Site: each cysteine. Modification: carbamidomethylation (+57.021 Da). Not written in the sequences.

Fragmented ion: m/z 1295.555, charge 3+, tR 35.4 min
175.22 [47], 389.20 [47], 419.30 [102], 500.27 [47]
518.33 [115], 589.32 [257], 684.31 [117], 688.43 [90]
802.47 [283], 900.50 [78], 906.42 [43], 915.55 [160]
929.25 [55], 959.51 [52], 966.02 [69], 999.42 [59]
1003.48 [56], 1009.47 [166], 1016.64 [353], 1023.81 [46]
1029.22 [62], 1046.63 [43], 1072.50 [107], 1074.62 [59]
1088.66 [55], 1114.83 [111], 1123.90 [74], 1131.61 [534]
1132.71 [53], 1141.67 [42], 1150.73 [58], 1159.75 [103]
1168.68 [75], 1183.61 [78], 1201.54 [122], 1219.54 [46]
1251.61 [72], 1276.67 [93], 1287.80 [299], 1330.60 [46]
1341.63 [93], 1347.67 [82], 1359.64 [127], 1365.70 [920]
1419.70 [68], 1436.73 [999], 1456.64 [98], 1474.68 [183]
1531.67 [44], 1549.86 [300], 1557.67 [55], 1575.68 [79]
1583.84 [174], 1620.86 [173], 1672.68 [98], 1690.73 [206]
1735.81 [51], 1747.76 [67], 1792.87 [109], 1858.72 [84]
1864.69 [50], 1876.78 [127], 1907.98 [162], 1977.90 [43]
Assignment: EAAEAGSFHGDESADTDGETDGDALAAYDTLNVAVEDR [0.99]
Modifications: none
Molecular formula: C159H238N44O70
Calculated mass: 3883.6416 Da
Share of listed intensity explained: 79%
Bonds covered: 25 of 37
Observed mass: 3883.643 Da
Residues the ladder does not order: E1-H9, G10-D11, S13-A14, A27-Y28, E36-D37
Matched peaks: y13 = 1436.73, y12 = 1365.70, y10 = 1131.61, y9 = 1016.64, y14 = 1549.86, y7 = 802.47, y5 = 589.32, b17 = 1690.73, b15 = 1474.68, y15 = 1620.86, y18 = 1907.98, y8 = 915.55, b14 = 1359.64, b19 = 1876.78, b12 = 1201.54, y4 = 518.33, y17 = 1792.87, b11 = 1072.50, b24-H2O^2 = 1159.75, y3 = 419.30, b17-H2O = 1672.68, b15-H2O = 1456.64, y11-H2O = 1276.67, b14-H2O = 1341.63, y6 = 688.43, b19-H2O = 1858.72, y12-H2O = 1347.67, b16 = 1575.68, b9 = 900.50, b12-H2O = 1183.61, b24^2 = 1168.68, b23-H2O^2 = 1123.90, b26-H2O^2 = 1251.61, y13-NH3 = 1419.70, b18 = 1747.76, b16-H2O = 1557.67, y10 iso1 = 1132.71, y16 = 1735.81, y4-H2O = 500.27, y1 = 175.22, b20 = 1977.90

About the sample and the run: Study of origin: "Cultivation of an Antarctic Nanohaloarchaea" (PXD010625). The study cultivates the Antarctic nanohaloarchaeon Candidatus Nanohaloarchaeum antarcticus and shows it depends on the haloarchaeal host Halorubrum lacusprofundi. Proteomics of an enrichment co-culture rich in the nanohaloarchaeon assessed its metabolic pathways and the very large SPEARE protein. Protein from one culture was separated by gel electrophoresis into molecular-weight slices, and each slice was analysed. The sample: run type: fraction series; organism: Candidatus Nanohaloarchaeum antarcticus with Halorubrum lacusprofundi (enrichment co-culture); material: cells (whole cell protein extract); extract: SDS-PAGE gel slice, in-gel trypsin digest; fraction: gel slice 95-175 kDa. Proteins were subjected to digestion with trypsin. Spectra were acquired on Orbitrap Fusion Lumos. Fragments were measured at unit resolution, so match them within 0.5 m/z.